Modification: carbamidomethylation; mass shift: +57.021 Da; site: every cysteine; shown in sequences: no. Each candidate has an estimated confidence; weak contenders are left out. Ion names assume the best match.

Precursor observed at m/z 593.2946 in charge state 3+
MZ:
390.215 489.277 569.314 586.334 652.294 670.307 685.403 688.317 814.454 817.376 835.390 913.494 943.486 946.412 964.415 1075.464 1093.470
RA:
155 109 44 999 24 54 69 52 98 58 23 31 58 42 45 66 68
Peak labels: y3 390.215, y4 489.277, y5 586.334, y6 685.403, y7 814.454, y8 943.486, b7 688.317, b8 835.390, b9 964.415, b10 1093.470, y5-NH3 569.314, b7-H2O 670.307, b8-H2O 817.376, b9-H2O 946.412, b10-H2O 1075.464
Possible peptides:
1. GTGITEEFEEVPVQSR | 0.90
Mods: none
Chemical formula: C76H120N20O29
Calculated monoisotopic mass: 1776.8530 Da
Precursor mass error: +5.0 ppm
Share of listed intensity explained: 97%
Observed mass: 1776.862 Da
Residues whose order the peaks leave open: G1-E7, Q14-R16

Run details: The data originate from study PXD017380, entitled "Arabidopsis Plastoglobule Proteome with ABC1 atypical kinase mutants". The sample under study is from Arabidopsis thaliana. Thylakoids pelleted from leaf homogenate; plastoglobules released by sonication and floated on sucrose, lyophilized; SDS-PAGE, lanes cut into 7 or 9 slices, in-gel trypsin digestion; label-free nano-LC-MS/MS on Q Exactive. The proteins underwent trypsin digestion. Mass spectrometer: Q Exactive.